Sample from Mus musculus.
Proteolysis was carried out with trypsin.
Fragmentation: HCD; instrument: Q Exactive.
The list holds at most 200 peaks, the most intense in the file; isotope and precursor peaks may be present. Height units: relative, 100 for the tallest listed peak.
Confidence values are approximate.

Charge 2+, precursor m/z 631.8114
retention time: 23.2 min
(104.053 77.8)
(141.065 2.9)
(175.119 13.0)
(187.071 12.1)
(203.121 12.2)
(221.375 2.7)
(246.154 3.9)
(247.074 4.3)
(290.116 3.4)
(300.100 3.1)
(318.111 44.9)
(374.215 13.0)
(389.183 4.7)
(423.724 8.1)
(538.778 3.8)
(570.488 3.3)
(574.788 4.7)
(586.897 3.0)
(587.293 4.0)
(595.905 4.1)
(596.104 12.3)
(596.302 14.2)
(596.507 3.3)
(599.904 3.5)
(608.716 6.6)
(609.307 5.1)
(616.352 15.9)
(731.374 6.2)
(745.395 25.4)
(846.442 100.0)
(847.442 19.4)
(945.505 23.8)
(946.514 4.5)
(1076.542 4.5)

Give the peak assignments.
y_1 +R 175.119 | y_2 +A 246.154 | y_3 +Q 374.215 | y_4 +K[GG] 616.352 | y_5 +E 745.395 | y_6 +T 846.442 | y_6 2+ 423.724 | y_7 +V 945.505 | y_8 +M 1076.542 | y_8 2+ 538.778 | b_2 +AD 187.071 | b_3 +M 318.111 | b_3-H2O 300.100 | a_3 290.116 | int(DM) 247.074 | M immonium 104.053 | y_6 isotope 847.442 | y_7 isotope 946.514

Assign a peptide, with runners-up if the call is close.
#1 ADMVTEK[GG]QAR [99%]

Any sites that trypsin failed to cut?
None present.

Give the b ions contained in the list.
b2 and b3.

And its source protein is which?
Signal transducer and transcription activator 6 (Stat6, P52633), residues 313 to 322.

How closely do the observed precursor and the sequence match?
Since the calculated m/z is 631.8115, the error works out to -0.2 ppm.